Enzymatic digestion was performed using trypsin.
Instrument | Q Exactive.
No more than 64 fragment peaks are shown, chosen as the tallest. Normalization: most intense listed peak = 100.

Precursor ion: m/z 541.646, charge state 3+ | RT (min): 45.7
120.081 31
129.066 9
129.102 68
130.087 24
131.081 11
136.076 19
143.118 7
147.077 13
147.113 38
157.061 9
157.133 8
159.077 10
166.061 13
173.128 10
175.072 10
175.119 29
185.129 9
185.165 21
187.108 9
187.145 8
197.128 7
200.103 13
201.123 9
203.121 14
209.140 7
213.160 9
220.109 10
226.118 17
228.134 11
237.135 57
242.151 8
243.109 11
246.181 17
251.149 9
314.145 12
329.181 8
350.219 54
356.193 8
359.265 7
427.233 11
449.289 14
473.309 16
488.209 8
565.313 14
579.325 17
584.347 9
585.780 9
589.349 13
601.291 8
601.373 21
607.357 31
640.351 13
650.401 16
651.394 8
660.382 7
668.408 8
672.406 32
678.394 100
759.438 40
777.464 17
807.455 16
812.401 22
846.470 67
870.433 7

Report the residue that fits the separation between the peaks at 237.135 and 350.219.
gap=113.084; residue=leucine or isoleucine (L/I); residue mass=113.084

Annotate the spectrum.
147.113 (y1 +K); 246.181 (y2 +V); 359.265 (y3 +I); 473.309 (y4 +N); 601.373 (y5 +Q); 672.406 (y6 +A); 759.438 (y7 +S); 846.470 (y8 +S); 237.135 (b2 +VH); 350.219 (b3 +I); 449.289 (b4 +V); 607.357 (b6 +TG); 678.394 (b7 +A); 777.464 (b8 +V); 129.102 (y1-H2O); 130.087 (y1-NH3); 589.349 (b6-H2O); 660.382 (b7-H2O); 209.140 (a2); 650.401 (a7); 129.066 (internal-GA); 131.081 (internal-TG-CO); 147.077 (internal-SS-CO); 157.061 (internal-SS-H2O); 159.077 (internal-TG); 173.128 (internal-VT-CO); 175.072 (internal-SS); 185.165 (internal-IV-CO); 187.108 (internal-VS); 200.103 (internal-AQ); 201.123 (internal-VT); 213.160 (internal-IV); 228.134 (internal-NI); 243.109 (internal-QN); 251.149 (internal-HI); 314.145 (internal-AQN); 329.181 (internal-VTGA); 356.193 (internal-QNI); 427.233 (internal-AQNI)

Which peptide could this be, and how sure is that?
VHIVTGAVSSAQNIVK
Confidence: 99%
Could also be: n/a

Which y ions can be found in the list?
y1, y2, y3, y4, y5, y6, y7 and y8.

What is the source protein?
Cell division protein FtsA (ftsA, Q1D0T5), residues 157 to 172.

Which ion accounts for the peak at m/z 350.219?
It is b3 at m/z 350.219: the first 3 residues (VHI), charge 1+.

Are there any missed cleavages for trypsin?
Zero missed sites.